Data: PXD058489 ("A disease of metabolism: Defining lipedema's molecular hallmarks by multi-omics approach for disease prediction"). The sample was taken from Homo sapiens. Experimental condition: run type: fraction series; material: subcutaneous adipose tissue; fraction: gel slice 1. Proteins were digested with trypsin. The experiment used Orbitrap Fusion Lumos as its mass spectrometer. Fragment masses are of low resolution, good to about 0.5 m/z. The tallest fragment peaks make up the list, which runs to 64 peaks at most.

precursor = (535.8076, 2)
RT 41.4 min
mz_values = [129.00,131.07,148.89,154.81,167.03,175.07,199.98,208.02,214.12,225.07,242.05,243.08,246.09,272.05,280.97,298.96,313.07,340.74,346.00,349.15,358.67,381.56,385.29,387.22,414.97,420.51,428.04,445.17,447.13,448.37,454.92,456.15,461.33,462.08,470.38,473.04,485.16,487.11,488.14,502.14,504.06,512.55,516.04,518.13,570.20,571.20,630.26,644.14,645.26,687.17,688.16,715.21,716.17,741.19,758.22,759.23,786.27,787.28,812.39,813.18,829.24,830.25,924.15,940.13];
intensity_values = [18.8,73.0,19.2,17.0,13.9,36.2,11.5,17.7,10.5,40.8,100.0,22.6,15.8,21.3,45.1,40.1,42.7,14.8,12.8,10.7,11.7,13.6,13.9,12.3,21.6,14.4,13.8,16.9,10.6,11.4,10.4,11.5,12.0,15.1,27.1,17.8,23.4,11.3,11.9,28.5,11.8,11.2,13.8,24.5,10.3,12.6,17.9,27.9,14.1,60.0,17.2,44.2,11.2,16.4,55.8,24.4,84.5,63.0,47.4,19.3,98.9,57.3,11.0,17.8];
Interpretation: LQAAGNAVK[+43.0058]R
Confidence in the match: strong, 90%
Modified residues: carbamylation on K9; Precursor error: +1.3 ppm; Matched intensity: 36%; Backbone bonds with an ion: 8 of 9; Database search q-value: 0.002; Residues the ladder does not order: L1-Q2
Labelled peaks: 175.07 (y(1)), 214.12 (a(2)), 225.07 (b(2)-NH3), 242.05 (b(2)), 313.07 (b(3)), 346.00 (y(2)), 445.17 (y(3)), 516.04 (y(4)), 630.26 (y(5)), 687.17 (y(6)), 688.16 (y(6) M+1), 758.22 (y(7)), 759.23 (y(7) M+1), 829.24 (y(8)), 830.25 (y(8) M+1)